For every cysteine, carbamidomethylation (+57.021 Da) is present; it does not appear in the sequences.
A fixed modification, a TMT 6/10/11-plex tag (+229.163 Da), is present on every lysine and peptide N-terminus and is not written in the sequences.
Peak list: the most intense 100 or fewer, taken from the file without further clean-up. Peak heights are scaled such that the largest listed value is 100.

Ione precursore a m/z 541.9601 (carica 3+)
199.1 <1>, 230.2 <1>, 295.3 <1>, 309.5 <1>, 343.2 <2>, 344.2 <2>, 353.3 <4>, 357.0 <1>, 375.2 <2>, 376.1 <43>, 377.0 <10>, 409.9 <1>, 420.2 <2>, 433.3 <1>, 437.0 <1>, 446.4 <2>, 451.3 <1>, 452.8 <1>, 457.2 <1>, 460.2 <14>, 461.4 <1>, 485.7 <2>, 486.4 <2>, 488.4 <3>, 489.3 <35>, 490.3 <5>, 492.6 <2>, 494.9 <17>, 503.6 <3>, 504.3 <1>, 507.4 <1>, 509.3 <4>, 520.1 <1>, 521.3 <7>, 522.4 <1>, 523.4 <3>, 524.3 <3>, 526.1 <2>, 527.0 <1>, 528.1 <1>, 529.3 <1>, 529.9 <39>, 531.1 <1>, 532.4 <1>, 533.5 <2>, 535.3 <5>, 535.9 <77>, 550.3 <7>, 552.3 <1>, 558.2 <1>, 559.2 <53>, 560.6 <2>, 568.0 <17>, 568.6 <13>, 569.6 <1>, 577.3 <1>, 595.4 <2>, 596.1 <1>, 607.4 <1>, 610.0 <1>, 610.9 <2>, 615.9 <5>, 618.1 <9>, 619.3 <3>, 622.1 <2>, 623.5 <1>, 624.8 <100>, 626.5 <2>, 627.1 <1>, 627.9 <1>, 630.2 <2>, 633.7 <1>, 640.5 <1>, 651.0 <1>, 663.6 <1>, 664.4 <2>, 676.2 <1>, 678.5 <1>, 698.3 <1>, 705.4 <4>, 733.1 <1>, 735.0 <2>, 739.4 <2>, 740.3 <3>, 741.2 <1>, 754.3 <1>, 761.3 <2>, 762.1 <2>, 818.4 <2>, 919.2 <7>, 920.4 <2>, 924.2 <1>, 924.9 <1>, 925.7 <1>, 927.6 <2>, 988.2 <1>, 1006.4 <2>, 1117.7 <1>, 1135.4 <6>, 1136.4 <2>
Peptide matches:
1. EVDGMGTSEIK 0.99
Error: -0.4 ppm
Matched intensity: 71%
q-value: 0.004
Order taken from the database: E1-D3, G4-M5
Annotated peaks: 376.1 -> y1; 489.3 -> y2; 618.1 -> y3; 705.4 -> y4; 353.3 -> y4^2+; 526.1 -> y8^2+; 761.3 -> b5; 818.4 -> b6; 919.2 -> b7; 460.2 -> b7^2+; 503.6 -> b8^2+; 1135.4 -> b9; 568.0 -> b9^2+; 624.8 -> b10^2+; 494.9 -> b8-H2O^2+; 559.2 -> b9-H2O^2+; 615.9 -> b10-H2O^2+; 535.9 -> precursor-H2O^3+; 377.0 -> y1 isotope; 490.3 -> y2 isotope; 619.3 -> y3 isotope; 920.4 -> b7 isotope; 1136.4 -> b9 isotope

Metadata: Species in the dataset: Homo sapiens and Mus musculus. Conditions of this sample: material: hippocampus; tmt channels: Ubqln2 knockout and wild type littermates mixed; method: TMT10-plex SPS-MS3, Orbitrap Fusion; fraction: 9. The protease used was trypsin. Dissociation method: CID. Fragment masses are of low resolution, good to about 0.5 m/z.